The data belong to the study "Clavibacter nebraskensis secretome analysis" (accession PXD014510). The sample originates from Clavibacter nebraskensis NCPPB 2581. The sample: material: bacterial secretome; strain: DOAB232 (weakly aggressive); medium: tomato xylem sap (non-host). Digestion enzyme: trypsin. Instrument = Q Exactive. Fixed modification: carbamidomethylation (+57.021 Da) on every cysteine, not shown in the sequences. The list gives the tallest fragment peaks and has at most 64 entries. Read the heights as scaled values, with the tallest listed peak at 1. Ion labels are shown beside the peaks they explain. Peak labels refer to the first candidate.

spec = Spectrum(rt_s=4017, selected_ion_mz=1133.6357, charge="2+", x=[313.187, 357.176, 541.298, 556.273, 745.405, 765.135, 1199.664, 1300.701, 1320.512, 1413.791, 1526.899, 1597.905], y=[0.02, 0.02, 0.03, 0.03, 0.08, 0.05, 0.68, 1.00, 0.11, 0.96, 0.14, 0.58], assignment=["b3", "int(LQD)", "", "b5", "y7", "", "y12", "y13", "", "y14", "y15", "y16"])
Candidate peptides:
  AQLQDIAILTGGQVIAEEVGLK - high
Modified residues: none | Molecular formula: C100H172N26O33 | Cleavages seen: 8 of 21 | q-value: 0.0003 | Species: Clavibacter nebraskensis | Neutral mass: 2265.257 Da | Residues whose order the peaks leave open: A1-L3, Q4-D5, G11-I15, A16-K22